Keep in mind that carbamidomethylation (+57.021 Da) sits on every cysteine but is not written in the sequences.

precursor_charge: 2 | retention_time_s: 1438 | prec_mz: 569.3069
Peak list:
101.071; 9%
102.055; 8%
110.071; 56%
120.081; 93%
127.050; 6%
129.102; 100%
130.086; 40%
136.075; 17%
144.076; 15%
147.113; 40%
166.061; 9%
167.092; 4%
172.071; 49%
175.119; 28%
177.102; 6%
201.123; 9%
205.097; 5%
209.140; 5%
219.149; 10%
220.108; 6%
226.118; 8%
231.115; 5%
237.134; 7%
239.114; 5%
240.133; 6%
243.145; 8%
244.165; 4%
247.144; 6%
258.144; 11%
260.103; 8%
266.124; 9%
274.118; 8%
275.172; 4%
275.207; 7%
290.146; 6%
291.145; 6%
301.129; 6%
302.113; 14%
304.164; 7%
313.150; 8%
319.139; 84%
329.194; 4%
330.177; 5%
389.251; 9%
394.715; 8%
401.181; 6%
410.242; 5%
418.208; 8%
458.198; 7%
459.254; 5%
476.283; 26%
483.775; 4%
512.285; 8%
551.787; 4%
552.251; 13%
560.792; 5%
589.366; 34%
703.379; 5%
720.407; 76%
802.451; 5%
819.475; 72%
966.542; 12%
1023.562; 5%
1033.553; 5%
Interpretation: NGFVMLSNKK
Assignment confidence: 99%
Modifications: none
Elemental formula: C50H84N14O14S
Error: -1.7 ppm
Bond coverage: 9 of 9
Protein: Vitamin K-dependent protein S (PROS1, P07225)
Position in protein: 188-197
Taxon: Homo sapiens
Residues whose order the peaks leave open: none
Fragment annotation: imm F at 120.08, y1-H2O at 129.10, y1-NH3 at 130.09, a2 at 144.08, y1 at 147.11, b2 at 172.07, internal GF-CO at 177.10, internal LS at 201.12, internal GF at 205.10, internal FV-CO at 219.15, internal VM at 231.12, internal NK at 243.15, internal FV at 247.14, y2 at 275.21, a3 at 291.15, b3-H2O at 301.13, b3-NH3 at 302.11, internal GFV at 304.16, b3 at 319.14, internal SNK at 330.18, y3 at 389.25, b4-NH3 at 401.18, y7 2+ at 410.24, b4 at 418.21, y4-NH3 at 459.25, y4 at 476.28, y8 2+ at 483.78, y9 2+ at 512.29, prec-NH3 2+ at 560.79, y5 at 589.37, y6-NH3 at 703.38, y6 at 720.41, y7-NH3 at 802.45, y7 at 819.48, y8 at 966.54, y9 at 1023.56

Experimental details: Species listed for the study: Homo sapiens and Mycobacterium tuberculosis H37Rv. The peptides come from proteins digested with trypsin. MS instrument: Q Exactive HF-X.